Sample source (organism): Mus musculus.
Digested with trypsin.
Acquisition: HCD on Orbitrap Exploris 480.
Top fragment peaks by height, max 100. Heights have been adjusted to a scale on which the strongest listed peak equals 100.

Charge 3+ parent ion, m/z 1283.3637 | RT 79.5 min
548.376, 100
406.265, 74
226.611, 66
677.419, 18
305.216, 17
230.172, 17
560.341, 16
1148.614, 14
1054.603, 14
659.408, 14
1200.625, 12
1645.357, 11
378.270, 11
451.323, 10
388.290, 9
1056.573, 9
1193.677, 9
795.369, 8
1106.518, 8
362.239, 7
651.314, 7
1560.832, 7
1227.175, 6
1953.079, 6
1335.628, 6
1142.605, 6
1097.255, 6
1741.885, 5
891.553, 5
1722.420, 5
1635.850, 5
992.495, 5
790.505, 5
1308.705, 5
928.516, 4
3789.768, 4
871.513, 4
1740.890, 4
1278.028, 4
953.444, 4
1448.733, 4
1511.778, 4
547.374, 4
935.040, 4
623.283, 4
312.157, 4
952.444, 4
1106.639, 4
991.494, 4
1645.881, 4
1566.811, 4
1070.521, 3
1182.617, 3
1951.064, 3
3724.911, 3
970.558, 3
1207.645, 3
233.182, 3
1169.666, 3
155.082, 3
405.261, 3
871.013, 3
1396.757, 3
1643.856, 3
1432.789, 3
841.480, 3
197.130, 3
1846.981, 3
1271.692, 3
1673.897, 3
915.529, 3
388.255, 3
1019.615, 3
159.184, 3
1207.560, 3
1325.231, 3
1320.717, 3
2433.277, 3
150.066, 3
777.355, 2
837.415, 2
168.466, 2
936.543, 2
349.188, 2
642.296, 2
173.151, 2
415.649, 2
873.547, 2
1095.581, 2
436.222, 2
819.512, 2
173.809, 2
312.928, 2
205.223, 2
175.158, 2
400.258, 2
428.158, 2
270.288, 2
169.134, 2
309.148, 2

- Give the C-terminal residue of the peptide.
  Lysine, symbol K.

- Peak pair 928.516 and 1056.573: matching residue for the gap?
  The spacing of 128.057 matches glutamine (Q), whose residue mass is 128.059.

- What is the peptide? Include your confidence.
  [TMTpro]-TPGPPSSQGSPVDTQPAAQK[TMTpro]DSSQTLEPK[TMTpro]
Certainty: firm

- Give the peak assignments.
  451.323 → y1 +K[TMTpro]
548.376 → y2 +P
677.419 → y3 +E
790.505 → y4 +L
891.553 → y5 +T
1019.615 → y6 +Q
1106.639 → y7 +S
1193.677 → y8 +S
1308.705 → y9 +D
871.013 → y10(2+) +K[TMTpro]
935.040 → y11(2+) +Q
970.558 → y12(2+) +A
1054.603 → y14(2+) +PA
406.265 → b1 +[TMTpro]-T
560.341 → b3 +PG
841.480 → b6 +PPS
928.516 → b7 +S
1056.573 → b8 +Q
1200.625 → b10 +GS
1396.757 → b12 +PV
1511.778 → b13 +D
1740.890 → b15 +TQ
659.408 → y3-H2O
873.547 → y5-H2O
1095.581 → b9-H2O
1182.617 → b10-H2O
378.270 → a1
155.082 → internal-PG
169.134 → internal-PV-CO
197.130 → internal-PV
312.157 → internal-PVD
349.188 → internal-PGPP
436.222 → internal-PGPPS
915.529 → internal-PAAQK[TMTpro]D
305.216 → whole tag
871.513 → y10(2+) 13C
1741.885 → b15 13C

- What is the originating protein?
  Synaptojanin-1 (Synj1, Q8CHC4), residues 1075 to 1103.

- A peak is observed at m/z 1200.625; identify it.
  m/z 1200.625 is assigned as b10, that is, the first 10 residues (TPGPPSSQGS), charge 1+.